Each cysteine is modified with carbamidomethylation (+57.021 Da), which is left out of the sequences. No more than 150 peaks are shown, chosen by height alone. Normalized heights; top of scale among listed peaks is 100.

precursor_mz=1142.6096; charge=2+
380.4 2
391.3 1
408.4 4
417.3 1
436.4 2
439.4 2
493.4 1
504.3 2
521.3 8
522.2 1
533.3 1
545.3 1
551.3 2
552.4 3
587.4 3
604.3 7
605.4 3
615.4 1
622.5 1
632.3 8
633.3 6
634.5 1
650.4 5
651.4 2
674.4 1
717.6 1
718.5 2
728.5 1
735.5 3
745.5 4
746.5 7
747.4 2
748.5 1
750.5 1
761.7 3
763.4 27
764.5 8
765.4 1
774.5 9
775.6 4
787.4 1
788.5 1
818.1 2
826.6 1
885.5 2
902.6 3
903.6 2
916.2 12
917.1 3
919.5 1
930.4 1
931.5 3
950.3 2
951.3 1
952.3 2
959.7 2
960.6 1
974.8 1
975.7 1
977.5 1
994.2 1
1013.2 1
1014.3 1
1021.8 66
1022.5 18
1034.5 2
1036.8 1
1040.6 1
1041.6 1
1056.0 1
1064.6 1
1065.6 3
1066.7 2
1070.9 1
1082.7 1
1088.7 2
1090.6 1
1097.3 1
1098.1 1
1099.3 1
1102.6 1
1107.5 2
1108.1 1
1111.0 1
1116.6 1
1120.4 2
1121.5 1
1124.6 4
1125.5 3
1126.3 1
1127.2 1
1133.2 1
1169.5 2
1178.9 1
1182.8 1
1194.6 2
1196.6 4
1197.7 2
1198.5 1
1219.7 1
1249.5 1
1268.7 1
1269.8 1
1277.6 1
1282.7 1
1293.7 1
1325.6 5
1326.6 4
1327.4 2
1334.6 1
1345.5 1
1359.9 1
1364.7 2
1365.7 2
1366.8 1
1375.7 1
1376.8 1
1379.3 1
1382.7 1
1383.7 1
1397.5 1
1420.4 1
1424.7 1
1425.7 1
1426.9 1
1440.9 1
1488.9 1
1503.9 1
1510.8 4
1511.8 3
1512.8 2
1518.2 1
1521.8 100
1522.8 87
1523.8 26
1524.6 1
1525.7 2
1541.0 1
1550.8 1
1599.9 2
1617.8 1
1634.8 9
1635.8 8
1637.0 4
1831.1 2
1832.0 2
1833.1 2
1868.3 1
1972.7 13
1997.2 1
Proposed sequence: ELPNPVIPVEMYQPFIQAAK (confidence 99%)
Mods: none; Elemental formula: C107H166N24O29S; Calculated mass: 2283.1973 Da; Error: +3.2 ppm; Explained intensity: 63%; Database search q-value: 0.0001; From protein: Phosphatidylinositol 3-kinase regulatory subunit alpha (CGI_10026383, K1QRS6); Taxon: Magallana gigas; Precursor neutral mass: 2283.205 Da; Residues whose order the peaks leave open: E1-L2, P3-N4, P5-V6, P8-V9, P14-K20
Assignments: 632.3: b(6)-H2O, 650.4: b(6), 651.4: b(6) isotope, 735.5: a(7), 745.5: b(7)-H2O, 746.5: b(7)-NH3, 747.4: b(7)-NH3 isotope, 763.4: b(7), 764.5: b(7) isotope, 774.5: y(7), 775.6: y(7) isotope, 902.6: y(8), 916.2: y(16)++, 931.5: a(9), 959.7: b(9), 960.6: b(9) isotope, 1021.8: y(18)++, 1065.6: y(9), 1066.7: y(9) isotope, 1196.6: y(10), 1197.7: y(10) isotope, 1325.6: y(11), 1326.6: y(11) isotope, 1365.7: b(12)-NH3, 1366.8: b(12)-NH3 isotope, 1510.8: b(13), 1511.8: b(13) isotope, 1521.8: y(13), 1522.8: y(13) isotope, 1634.8: y(14), 1635.8: y(14) isotope, 1831.1: y(16), 1832.0: y(16) isotope

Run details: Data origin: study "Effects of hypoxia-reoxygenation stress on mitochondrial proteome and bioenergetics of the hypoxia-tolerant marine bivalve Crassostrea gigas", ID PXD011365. Species: Magallana gigas. Experimental condition: material: gill mitochondria; extract: phosphoprotein-enriched mitochondrial proteins. Proteins were digested with trypsin. Fragment m/z values are accurate only to about 0.5.